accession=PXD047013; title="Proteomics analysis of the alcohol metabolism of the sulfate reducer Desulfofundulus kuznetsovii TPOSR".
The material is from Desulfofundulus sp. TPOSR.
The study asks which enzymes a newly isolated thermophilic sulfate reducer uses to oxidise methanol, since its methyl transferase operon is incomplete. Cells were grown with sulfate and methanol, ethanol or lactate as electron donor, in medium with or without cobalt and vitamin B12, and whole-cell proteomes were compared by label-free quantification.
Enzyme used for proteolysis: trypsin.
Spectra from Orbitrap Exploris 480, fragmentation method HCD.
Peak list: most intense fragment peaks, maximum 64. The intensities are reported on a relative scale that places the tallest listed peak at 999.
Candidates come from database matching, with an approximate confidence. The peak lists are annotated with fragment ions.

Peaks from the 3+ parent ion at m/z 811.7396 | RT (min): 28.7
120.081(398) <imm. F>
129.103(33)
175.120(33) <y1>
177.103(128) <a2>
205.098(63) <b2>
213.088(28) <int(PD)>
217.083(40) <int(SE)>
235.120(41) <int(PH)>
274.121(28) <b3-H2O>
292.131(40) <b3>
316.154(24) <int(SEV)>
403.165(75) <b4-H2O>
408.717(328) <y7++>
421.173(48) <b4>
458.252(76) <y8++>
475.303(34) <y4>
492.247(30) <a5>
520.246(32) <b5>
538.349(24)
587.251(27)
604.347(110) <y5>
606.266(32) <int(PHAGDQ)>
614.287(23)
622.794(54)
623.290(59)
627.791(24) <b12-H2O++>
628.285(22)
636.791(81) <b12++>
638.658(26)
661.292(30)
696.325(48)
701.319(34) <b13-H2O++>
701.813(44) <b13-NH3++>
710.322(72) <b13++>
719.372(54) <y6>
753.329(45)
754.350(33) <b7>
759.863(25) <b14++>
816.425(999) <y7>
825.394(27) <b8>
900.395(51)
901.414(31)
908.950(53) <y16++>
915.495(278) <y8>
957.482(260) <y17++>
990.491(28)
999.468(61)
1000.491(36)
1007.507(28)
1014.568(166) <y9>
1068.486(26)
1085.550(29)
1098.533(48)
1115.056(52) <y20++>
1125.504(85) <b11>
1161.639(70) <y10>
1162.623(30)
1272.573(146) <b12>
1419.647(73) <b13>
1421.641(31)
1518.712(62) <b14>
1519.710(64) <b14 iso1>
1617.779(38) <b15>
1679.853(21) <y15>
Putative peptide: GFSEVPHAGDQFFVVPDEKTAR (confidence 99%)
Formula: C110H161N29O34; Calculated mass: 2432.1761 Da; Mass error: +8.6 ppm; Explained intensity: 85%; Cleavages seen: 16 of 21; Protein match: Translation initiation factor IF-2 (infB, A0A1M6B4N7); Protein positions: 590-611; Termini: one end was not made by the enzyme; Residues whose order the peaks leave open: G1-F2, G9-Q11, K19-A21